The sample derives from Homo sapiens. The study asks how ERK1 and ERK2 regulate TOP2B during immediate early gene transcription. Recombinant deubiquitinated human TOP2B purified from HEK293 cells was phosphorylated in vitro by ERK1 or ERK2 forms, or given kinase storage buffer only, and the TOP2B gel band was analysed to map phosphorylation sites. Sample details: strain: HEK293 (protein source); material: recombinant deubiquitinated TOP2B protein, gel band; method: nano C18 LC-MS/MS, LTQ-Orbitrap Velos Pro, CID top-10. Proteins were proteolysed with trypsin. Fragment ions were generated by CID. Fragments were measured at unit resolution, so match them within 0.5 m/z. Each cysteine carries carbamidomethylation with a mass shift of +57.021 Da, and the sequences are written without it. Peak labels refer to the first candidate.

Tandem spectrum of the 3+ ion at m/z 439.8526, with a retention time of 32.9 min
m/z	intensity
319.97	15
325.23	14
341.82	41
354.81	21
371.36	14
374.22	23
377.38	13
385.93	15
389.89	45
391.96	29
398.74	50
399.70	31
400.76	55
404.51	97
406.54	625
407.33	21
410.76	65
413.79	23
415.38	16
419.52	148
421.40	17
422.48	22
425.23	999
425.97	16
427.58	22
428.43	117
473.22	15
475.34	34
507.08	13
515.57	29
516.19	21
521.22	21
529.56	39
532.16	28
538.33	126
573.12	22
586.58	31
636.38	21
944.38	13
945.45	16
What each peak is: none
Interpretation: unidentified
Precursor neutral mass: 1316.536 Da